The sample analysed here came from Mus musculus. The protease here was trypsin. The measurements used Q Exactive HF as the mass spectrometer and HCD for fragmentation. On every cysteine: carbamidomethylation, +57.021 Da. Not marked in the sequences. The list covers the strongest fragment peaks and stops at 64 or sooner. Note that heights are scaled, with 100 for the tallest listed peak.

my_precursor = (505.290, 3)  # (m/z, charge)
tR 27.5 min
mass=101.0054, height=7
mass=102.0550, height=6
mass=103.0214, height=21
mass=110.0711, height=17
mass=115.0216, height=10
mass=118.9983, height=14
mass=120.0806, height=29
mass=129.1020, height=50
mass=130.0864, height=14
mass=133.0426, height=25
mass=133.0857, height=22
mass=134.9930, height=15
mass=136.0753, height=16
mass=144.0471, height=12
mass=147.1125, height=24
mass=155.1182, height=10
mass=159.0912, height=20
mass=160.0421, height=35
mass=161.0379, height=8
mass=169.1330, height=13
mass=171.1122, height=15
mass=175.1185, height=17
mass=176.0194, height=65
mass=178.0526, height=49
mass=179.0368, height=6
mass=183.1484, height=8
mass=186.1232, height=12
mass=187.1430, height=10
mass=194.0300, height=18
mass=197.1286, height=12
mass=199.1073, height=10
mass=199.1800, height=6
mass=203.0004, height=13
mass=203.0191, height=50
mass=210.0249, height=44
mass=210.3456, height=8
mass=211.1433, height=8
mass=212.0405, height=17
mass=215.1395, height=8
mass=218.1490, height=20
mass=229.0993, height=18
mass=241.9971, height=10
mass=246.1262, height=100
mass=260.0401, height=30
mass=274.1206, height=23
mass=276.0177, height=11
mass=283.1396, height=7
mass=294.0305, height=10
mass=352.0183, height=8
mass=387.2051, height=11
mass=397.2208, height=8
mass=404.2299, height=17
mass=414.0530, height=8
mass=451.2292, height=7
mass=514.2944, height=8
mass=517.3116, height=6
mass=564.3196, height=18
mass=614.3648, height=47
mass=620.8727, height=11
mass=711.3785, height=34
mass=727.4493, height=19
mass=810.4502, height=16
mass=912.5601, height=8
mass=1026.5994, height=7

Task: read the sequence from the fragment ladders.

The precursor has m/z 505.290 and charge 3+, which gives a neutral mass of 1512.848 Da.

y series, read from the C-terminus, starting from water plus a proton (19.018):
y1 147.1125: +128.0947 = K
y2 218.1490: +71.0365 = A
y3 404.2299: +186.0809 = W
y4 517.3116: +113.0817 = L/I
y5 614.3648: +97.0532 = P
y6 727.4493: +113.0845 = L/I
y8 912.5601: +185.1108 = a gap that could be G + K
y9 1026.5994: +114.0393 = N
MH+ minus the last y ion: 487.26 = a gap, left open

b ladder, starting at 1.007 for a proton, read from the N-terminus:
b2 274.1206: +273.1133 = a gap that could be C(+57.02) + L/I, or S + W
b3 387.2051: +113.0845 = L/I

b 387.2051 plus y 1026.5994 differs from the neutral mass plus two protons by 101.06 = T

Result: <gap 273.1133>LTN<gap 185.1108>LPLWAK, incomplete where a mass is shown. Read L as L or I.

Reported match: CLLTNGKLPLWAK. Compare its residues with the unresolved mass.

- C[+57.0215]L: calculated 273.115, observed 273.1133
- GK: calculated 185.116, observed 185.1108
The peptide's calculated mass is 1512.849 Da.

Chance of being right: 99%
Peaks accounted for:
y(1)	147.11
y(2)	218.15
y(3)	404.23
y(4)	517.31
y(5)	614.36
y(6)	727.45
y(8)	912.56
y(9)	1026.60
y(11) 2+	620.87
b(2)	274.12
b(3)	387.21
y(1)-H2O	129.10
y(1)-NH3	130.09
a(1)	133.04
a(2)	246.13
internal PLW	397.22
W immonium	159.09